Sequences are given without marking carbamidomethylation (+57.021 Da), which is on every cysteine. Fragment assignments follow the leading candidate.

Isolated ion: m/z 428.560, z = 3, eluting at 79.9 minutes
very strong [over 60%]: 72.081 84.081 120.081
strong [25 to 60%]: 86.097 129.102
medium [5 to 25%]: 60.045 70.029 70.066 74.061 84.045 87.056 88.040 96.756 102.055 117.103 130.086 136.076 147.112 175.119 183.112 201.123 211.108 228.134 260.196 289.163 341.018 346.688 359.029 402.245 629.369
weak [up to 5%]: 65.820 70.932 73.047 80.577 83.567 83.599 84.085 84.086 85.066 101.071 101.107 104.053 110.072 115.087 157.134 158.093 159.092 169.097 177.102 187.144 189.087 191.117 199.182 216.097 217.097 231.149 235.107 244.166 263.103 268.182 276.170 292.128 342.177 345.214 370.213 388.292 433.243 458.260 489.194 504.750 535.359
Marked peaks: y1 +K at 147.112, y1^2 at 74.061, y2 +L at 260.196, y3 +K at 388.292, y4 +F at 535.359, y4^2 at 268.182, y8^2 at 504.750, b2 +KF at 276.170, y1-H2O at 129.102, y1-NH3 at 130.086, b4-NH3 at 489.194, a1 at 101.107, Imm-E-H2O at 84.045, Imm-K-NH3 at 84.081, Imm-L/I at 86.097, Imm-N at 87.056, Imm-D at 88.040, Imm-E at 102.055, Imm-F at 120.081
Best hit: KFDDENFKLK, probable
Theoretical neutral mass: 1282.6558 Da
Share of listed intensity explained: 58%
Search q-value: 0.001
Neutral mass: 1282.658 Da

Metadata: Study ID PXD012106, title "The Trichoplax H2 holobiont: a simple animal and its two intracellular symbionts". Species: Trichoplax sp. H2. Sample conditions: material: whole animals. Enzymatic digestion was performed using trypsin. Fragmentation by HCD; spectra measured on Q Exactive.